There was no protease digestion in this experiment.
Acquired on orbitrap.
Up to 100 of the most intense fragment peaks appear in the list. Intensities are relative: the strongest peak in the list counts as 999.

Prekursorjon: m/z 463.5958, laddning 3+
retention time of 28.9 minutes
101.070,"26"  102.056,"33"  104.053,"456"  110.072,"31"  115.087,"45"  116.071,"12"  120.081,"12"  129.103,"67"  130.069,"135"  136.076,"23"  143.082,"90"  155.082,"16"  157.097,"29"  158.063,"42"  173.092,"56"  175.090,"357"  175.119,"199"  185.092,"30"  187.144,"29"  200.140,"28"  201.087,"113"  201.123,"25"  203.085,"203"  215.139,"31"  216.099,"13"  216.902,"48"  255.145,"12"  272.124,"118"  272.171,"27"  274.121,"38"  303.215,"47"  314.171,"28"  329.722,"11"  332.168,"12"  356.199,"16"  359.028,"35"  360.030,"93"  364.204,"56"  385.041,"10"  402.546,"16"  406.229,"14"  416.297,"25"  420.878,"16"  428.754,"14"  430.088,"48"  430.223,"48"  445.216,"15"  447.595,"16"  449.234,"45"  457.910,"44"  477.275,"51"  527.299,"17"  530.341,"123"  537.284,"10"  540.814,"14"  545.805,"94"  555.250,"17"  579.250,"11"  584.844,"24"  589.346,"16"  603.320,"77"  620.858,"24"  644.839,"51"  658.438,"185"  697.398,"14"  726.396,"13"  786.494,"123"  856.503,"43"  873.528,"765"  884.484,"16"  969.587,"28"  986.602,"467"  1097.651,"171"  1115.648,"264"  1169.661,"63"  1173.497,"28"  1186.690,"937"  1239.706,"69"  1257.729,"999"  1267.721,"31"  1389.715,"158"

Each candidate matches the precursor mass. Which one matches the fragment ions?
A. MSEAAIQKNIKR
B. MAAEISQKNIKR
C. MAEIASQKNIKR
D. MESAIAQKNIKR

Option: B; peptide: MAAEISQKNIKR. How many b and y ions match? 9 for A, 15 for B, 13 for C and 9 for D.

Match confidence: 99%
Ions assigned:
imm Q	101.070
imm E	102.056
imm M	104.053
AA-CO internal	115.087
AA internal	143.082
AE-CO internal	173.092
a2	175.090
y1	175.119
y3-NH3^2	200.140
AE internal	201.087
IS internal	201.123
b2	203.085
SQ internal	216.099
AAE internal	272.124
b3	274.121
y2	303.215
AEI internal	314.171
y5^2	329.722
y3	416.297
y7-NH3^2	428.754
b8^2	430.223
y4	530.341
y10-H2O^2	584.844
y11-NH3^2	620.858
y5	658.438
y6	786.494
y7-NH3	856.503
y7	873.528
y8-NH3	969.587
y8	986.602
y9-H2O	1097.651
y9	1115.648
y10-NH3	1169.661
y10	1186.690
y11-H2O	1239.706
y11	1257.729